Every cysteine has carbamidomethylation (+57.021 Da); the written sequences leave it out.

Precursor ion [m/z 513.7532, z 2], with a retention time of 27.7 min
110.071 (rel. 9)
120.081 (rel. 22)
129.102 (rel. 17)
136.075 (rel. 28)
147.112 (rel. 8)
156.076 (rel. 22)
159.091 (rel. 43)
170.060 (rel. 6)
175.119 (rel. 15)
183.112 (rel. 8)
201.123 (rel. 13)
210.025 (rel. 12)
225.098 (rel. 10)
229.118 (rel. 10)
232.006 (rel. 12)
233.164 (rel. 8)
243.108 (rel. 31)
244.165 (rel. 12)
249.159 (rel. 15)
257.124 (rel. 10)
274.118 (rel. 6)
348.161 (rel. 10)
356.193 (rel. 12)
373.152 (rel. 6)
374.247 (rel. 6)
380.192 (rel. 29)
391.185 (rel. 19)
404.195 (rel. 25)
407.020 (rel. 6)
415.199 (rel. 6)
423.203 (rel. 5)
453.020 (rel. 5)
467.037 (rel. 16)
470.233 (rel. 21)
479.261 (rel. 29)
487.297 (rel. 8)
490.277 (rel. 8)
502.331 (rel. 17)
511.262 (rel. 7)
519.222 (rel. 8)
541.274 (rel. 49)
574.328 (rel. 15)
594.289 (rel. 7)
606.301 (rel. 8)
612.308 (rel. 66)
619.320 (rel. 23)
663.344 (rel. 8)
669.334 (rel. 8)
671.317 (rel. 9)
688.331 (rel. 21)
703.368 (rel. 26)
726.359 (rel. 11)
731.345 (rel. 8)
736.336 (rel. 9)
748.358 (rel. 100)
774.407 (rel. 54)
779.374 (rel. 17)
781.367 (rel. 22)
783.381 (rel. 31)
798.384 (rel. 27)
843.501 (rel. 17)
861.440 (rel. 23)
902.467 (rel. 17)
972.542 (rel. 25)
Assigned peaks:
| m/z | ion |
|---|---|
| 110.071 | imm. H |
| 156.076 | y1 |
| 159.091 | imm. W |
| 201.123 | a2 |
| 225.098 | y2-H2O |
| 229.118 | b2 |
| 243.108 | y2 |
| 257.124 | AAN internal |
| 356.193 | y3 |
| 373.152 | DWA internal |
| 391.185 | y7-NH3²⁺ |
| 415.199 | b3 |
| 470.233 | y4 |
| 541.274 | y5 |
| 594.289 | y6-H2O |
| 612.308 | y6 |
| 671.317 | b6 |
| 781.367 | y7-NH3 |
| 798.384 | y7 |
Interpretation: LDWAANLSH
Match confidence: firm
Molecular formula: C46H67N13O14
Calculated mass: 1025.4930 Da
Precursor error: -1.2 ppm
Matched intensity: 34%
Cleavages seen: 7 of 8
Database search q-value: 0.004
Precursor neutral mass: 1025.492 Da
Residues the ladder does not order: L1-D2

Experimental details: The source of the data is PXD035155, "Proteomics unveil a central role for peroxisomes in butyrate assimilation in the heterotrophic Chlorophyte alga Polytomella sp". The biological source of the sample is Polytomella sp. SAG 198.80. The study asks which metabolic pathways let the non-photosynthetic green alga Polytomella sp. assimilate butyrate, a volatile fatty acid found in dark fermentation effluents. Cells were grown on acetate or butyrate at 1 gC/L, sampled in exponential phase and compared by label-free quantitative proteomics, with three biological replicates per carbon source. Sample conditions: strain: SAG 198.80; material: cells; medium: HBP medium with butyrate (1 gC/L); time: exponential growth phase. Cleavage enzyme: trypsin. Spectrometer: Q Exactive HF.